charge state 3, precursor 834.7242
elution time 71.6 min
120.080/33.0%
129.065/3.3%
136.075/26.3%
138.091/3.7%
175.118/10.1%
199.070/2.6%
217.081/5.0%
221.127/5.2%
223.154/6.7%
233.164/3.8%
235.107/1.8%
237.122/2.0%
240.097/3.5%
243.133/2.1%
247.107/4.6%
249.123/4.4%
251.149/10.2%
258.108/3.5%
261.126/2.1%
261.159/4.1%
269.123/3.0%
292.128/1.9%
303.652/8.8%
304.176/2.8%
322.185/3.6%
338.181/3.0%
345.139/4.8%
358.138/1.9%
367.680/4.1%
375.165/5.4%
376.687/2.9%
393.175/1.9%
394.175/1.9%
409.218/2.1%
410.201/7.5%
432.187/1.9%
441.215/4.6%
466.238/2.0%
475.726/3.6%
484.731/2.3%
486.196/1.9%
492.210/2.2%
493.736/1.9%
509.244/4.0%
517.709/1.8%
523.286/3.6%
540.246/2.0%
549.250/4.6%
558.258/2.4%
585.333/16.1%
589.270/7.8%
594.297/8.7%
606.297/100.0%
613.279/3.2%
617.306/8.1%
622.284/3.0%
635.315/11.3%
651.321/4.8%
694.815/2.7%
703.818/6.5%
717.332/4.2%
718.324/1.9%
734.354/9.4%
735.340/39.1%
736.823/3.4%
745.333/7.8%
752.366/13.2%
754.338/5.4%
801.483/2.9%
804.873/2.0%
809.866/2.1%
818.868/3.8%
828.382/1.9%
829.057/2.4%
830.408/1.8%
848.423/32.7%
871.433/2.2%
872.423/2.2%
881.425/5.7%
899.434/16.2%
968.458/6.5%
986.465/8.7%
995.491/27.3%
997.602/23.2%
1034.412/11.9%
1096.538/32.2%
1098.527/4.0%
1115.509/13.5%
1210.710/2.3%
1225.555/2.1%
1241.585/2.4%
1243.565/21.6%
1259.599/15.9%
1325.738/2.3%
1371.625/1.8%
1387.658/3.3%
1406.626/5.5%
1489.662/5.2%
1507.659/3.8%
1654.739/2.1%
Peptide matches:
1. HLASGQGTFSEQYTFLEPGNYR | confident
Mods: none | Mass error: -4.1 ppm | Explained intensity: 81% | From protein: Uncharacterized protein (NVIE_014240, A0A060HGA7) | Measured neutral mass: 2501.151 Da
Marked peaks: 606.297 -> y5, 735.340 -> y6, 120.080 -> imm. F, 848.423 -> y7, 1096.538 -> y9, 995.491 -> y8, 136.075 -> imm. Y, 1243.565 -> b12, 899.434 -> b9, 1259.599 -> y10, 1115.509 -> b11, 752.366 -> b8, 251.149 -> b2, 175.118 -> y1, 734.354 -> b8-H2O, 303.652 -> y5^2, 986.465 -> b10, 594.297 -> b6, 745.333 -> b14-H2O^2, 589.270 -> y5-NH3, 223.154 -> a2, 968.458 -> b10-H2O, 703.818 -> b13^2, 881.425 -> b9-H2O, 1406.626 -> b13, 375.165 -> int. QYT-H2O, 754.338 -> b14^2, 221.127 -> int. TF-CO, 1489.662 -> b14-H2O, 217.081 -> int. SE, 651.321 -> b7, 345.139 -> int. SEQ, 549.250 -> b11-H2O^2, 441.215 -> b9-H2O^2, 249.123 -> int. TF, 717.332 -> y6-H2O, 261.159 -> int. FL, 367.680 -> b8-H2O^2, 509.244 -> y4, 233.164 -> int. FL-CO, 818.868 -> b15-H2O^2, 322.185 -> b3, 240.097 -> int. EQ-H2O, 258.108 -> int. EQ, 1387.658 -> y11, 613.279 -> b12-H2O^2, 269.123 -> int. PGN, 622.284 -> b12^2, 338.181 -> y2, 376.687 -> b8^2, 304.176 -> b3-H2O, 694.815 -> b13-H2O^2, 199.070 -> int. SE-H2O, 558.258 -> b11^2, 1241.585 -> y10-H2O, 484.731 -> b10-H2O^2, 492.210 -> int. FSEQ, 871.433 -> a9, 243.133 -> int. LE, 1225.555 -> b12-H2O, 1654.739 -> b15, 409.218 -> b4, 466.238 -> b5, 540.246 -> int. QYTF, 493.736 -> b10^2, 432.187 -> int. PGNY, 292.128 -> int. QY, 393.175 -> int. QYT, 235.107 -> int. FS, 830.408 -> y7-H2O

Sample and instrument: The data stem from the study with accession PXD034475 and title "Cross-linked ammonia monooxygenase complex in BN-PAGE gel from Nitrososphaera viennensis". The origin of the sample is Nitrososphaera viennensis EN76. Recorded for this sample: strain: EN76; material: membrane protein complex (ammonia monooxygenase band); treatment: DSSO cross-linking; medium: freshwater medium with ammonium chloride and pyruvate, continuous culture; extract: DDM membrane extract, BN-PAGE band 7. Proteins were digested with trypsin. Spectra were recorded on Q Exactive HF using HCD fragmentation.